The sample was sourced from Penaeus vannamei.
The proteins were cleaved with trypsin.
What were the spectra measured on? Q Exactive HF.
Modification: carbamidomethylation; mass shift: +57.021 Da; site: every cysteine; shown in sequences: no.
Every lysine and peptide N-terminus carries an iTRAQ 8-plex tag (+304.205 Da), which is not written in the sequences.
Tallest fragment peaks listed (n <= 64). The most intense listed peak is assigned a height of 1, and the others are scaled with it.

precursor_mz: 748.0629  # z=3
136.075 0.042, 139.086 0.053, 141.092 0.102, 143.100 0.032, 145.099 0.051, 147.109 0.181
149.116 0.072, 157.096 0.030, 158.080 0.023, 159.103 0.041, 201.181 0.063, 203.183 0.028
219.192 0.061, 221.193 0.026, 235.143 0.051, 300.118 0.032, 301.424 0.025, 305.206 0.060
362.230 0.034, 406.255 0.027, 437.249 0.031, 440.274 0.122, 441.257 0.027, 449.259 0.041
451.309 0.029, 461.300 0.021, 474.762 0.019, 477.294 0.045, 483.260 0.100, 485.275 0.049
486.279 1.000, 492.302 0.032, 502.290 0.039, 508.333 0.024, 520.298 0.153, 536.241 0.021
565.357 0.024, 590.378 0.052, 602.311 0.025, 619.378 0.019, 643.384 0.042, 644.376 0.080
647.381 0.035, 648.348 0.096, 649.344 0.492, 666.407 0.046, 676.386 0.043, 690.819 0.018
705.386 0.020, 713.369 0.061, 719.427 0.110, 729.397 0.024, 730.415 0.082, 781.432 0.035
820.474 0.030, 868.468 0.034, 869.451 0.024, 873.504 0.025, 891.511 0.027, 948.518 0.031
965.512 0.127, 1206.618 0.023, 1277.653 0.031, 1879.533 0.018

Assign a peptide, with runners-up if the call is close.
TAIETAGSGGGAPSDTGGK
Match probability: 99%

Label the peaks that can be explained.
406.255 (b1); 451.309 (y1); 477.294 (b2); 483.260 (y7^2); 508.333 (y2); 565.357 (y3); 590.378 (b3); 666.407 (y4); 719.427 (b4); 781.432 (y5); 820.474 (b5); 868.468 (y6); 873.504 (b6-H2O); 891.511 (b6); 948.518 (b7); 965.512 (y7); 1206.618 (b11); 1277.653 (b12)

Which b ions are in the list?
b1, b2, b3, b4, b5, b6, b7, b11 and b12.

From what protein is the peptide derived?
Poly [ADP-ribose] polymerase (C7M84_011317, A0A3R7NYK6), residues 43 to 61.